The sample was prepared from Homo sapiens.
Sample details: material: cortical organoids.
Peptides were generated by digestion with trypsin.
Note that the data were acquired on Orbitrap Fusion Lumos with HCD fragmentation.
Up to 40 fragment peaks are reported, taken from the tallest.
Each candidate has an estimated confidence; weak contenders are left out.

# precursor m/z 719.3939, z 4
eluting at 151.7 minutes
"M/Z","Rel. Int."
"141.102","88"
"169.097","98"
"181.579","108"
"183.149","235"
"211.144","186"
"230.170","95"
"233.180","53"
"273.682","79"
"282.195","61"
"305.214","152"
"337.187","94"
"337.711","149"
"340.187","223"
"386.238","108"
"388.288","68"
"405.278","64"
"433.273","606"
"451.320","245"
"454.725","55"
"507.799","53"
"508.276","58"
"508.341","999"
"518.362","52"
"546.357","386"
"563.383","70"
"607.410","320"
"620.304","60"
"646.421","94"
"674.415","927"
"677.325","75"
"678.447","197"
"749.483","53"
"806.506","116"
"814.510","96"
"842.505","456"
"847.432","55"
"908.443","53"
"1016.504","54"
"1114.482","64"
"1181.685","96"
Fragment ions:
  451.320 y1
  508.341 y2
  607.410 y3
  678.447 y4
  749.483 y5
  806.506 y6
  433.273 b1
  546.357 b2
  674.415 b3
  842.505 b5
  1181.685 b8
  405.278 a1
  518.362 a2
  646.421 a3
  814.510 a5
  141.102 int PA-CO
  169.097 int PA
  183.149 int PL-CO
  211.144 int PL
  340.187 int PLE
  508.276 int PAPLE
  305.214 whole tag
ID: [+304.2071]-QLQPAPLEPLGS[+79.9663]PDAGLGAAVGK[+304.2071] [0.99]
PTMs: a TMTpro tag on the N-terminus, phosphorylation on S12 and a TMTpro tag on K23; Precursor mass error: -2.9 ppm; Matched intensity: 81%; Backbone bonds with an ion: 11 of 22; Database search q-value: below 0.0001; From protein: Sorting nexin-4 (SNX4, O95219); Taxon: Homo sapiens; Neutral mass: 2873.546 Da